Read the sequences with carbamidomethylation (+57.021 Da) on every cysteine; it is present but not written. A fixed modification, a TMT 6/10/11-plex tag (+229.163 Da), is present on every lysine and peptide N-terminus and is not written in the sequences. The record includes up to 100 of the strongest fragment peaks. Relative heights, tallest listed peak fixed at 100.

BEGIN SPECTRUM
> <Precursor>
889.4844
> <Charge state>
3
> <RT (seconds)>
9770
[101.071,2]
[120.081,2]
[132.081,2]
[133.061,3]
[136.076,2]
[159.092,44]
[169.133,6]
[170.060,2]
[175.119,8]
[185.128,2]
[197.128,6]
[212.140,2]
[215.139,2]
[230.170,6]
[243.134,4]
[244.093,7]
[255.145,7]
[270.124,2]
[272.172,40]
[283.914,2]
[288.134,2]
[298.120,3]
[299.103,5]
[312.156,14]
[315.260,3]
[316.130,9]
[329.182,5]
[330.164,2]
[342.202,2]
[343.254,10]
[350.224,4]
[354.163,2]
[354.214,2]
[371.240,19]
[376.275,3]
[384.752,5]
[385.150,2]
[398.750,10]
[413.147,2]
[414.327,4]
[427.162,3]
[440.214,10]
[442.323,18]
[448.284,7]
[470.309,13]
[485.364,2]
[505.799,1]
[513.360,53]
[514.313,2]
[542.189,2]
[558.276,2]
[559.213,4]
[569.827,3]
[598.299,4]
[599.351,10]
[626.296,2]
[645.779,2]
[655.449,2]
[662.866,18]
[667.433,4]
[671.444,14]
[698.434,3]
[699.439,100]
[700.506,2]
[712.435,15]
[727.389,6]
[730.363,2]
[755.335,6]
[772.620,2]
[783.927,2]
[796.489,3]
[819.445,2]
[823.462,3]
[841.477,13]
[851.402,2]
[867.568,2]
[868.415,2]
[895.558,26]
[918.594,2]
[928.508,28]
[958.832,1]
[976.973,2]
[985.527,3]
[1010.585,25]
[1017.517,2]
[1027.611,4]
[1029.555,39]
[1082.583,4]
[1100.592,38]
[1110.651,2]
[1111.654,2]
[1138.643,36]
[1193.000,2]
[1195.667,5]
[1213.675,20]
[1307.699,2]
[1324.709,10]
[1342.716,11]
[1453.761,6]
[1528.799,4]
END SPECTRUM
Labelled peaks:
  175.12 y(1) +R
  272.17 y(2) +P
  371.24 y(3) +V
  470.31 y(4) +V
  599.35 y(5) +E
  712.44 y(6) +L
  841.48 y(7) +E
  928.51 y(8) +S
  1029.56 y(9) +T
  1100.59 y(10) +A
  1213.68 y(11) +L
  1342.72 y(12) +E
  1528.80 y(13) +W
  343.25 b(1) +L
  442.32 b(2) +V
  513.36 b(3) +A
  699.44 b(4) +W
  796.49 b(5) +P
  895.56 b(6) +V
  1010.59 b(7) +D
  1138.64 b(8) +Q
  1453.76 b(10) +WE
  255.15 y(2)-NH3
  354.21 y(3)-NH3
  823.46 y(7)-H2O
  1082.58 y(10)-H2O
  1195.67 y(11)-H2O
  1307.70 b(9)-NH3
  315.26 a(1)
  414.33 a(2)
  485.36 a(3)
  671.44 a(4)
  867.57 a(6)
  1110.65 a(8)
  169.13 internal PV-CO
  185.13 internal LA
  197.13 internal PV
  215.14 internal EL-CO
  243.13 internal EL
  244.09 internal DQ
  288.13 internal WE-CO
  298.12 internal WE-H2O
  312.16 internal PVD
  316.13 internal WE
  330.16 internal SEL
  342.20 internal LEV
  440.21 internal PVDQ
  559.21 internal DQWE
  626.30 internal PVDQW
  755.34 internal PVDQWE
  101.07 immonium Q
  159.09 immonium W
  230.17 intact tag
  1111.65 a(8) M+1
Peptide matches: {"LVAWPVDQWELATSELEVVPR": "secure, 99%"}
Chemical formula: C121[13C]4H193N28[15N]O35
Theoretical neutral mass: 2665.4318 Da
Share of listed intensity explained: 82%
Cleavages seen: 20 of 20
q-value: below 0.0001
Measured neutral mass: 2665.431 Da
Order not shown by the fragments: none

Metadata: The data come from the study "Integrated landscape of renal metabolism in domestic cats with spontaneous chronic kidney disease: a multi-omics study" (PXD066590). The sample originates from Felis catus. Recorded for this sample: material: kidney medulla. Proteolysis: trypsin. MS/MS acquired on Orbitrap Fusion Lumos.